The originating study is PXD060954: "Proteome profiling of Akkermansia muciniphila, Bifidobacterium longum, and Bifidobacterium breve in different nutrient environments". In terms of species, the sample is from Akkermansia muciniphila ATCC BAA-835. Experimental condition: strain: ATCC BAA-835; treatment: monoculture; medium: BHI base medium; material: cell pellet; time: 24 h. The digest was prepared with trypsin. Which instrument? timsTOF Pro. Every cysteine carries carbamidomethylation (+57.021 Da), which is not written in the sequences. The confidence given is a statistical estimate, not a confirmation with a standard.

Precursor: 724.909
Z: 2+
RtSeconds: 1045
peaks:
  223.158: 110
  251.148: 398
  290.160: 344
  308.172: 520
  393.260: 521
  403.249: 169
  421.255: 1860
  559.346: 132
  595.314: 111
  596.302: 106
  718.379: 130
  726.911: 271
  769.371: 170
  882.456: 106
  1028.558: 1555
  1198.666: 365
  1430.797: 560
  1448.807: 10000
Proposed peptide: HLGIPAETAAEVLK
Conf.: 90%
Theoretical neutral mass: 1447.8035 Da | Cleavages seen: 6 of 13 | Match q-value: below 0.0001 | Neutral mass: 1447.803 Da | Residues whose order the peaks leave open: H1-L2, P5-E7, T8-A9, A10-V12, L13-K14
Peaks accounted for: 559.35 y5; 1028.56 y10; 1198.67 y12; 251.15 b2; 308.17 b3; 421.26 b4; 718.38 b7; 595.31 b12++; 290.16 b3-H2O; 403.25 b4-H2O; 223.16 a2; 393.26 a4; 1448.81 parent